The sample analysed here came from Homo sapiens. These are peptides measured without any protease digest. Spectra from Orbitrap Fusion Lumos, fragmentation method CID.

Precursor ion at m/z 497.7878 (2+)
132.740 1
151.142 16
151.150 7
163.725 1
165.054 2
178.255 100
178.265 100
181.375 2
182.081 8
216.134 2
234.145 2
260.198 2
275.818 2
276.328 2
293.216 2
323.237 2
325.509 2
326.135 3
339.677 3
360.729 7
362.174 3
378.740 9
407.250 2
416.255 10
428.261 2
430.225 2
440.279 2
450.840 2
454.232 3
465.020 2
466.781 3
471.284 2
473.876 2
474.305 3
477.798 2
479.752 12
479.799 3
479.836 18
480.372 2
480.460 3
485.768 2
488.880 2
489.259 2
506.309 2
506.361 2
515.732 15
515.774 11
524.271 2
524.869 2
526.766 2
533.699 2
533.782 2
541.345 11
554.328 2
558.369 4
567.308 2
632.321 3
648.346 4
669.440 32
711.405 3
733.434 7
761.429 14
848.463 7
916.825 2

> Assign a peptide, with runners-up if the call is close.
SRIALKSGY (0.99)

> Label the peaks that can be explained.
669.440 [b6]; 541.345 [b5]; 378.740 [b7++]; 182.081 [y1]; 326.135 [y3]; 454.232 [y4]; 567.308 [y5]; 407.250 [b8++]; 428.261 [b4]

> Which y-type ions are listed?
y1, y3, y4 and y5.